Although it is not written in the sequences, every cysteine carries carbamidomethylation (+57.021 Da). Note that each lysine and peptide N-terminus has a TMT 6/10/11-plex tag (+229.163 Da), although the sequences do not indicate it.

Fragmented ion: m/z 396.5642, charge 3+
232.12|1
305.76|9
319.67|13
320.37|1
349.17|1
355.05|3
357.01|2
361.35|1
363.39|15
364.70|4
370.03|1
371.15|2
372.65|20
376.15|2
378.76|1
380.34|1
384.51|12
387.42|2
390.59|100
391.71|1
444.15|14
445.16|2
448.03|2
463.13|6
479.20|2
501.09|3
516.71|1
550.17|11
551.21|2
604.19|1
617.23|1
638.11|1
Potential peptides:
1. VDGHSSK (95%)
Precursor mass error: -0.3 ppm; Share of listed intensity explained: 78%; Bonds covered: 5 of 6; Observed mass: 1186.671 Da; Stretches of unproven order: V1-D2
Fragment matches: 390.59 (p-H2O+++) | 372.65 (y5++) | 363.39 (b5++) | 444.15 (b2+) | 319.67 (b4++) | 550.17 (y3+) | 463.13 (y2+) | 501.09 (b3+) | 376.15 (y1+) | 445.16 (b2+ iso1) | 551.21 (y3+ iso1)

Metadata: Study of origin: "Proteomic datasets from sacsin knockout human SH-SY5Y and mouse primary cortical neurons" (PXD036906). Taxon: Mus musculus. The enzyme used for digestion was trypsin. The data were collected using CID fragmentation. MS2 resolution: low (0.5 m/z tolerance).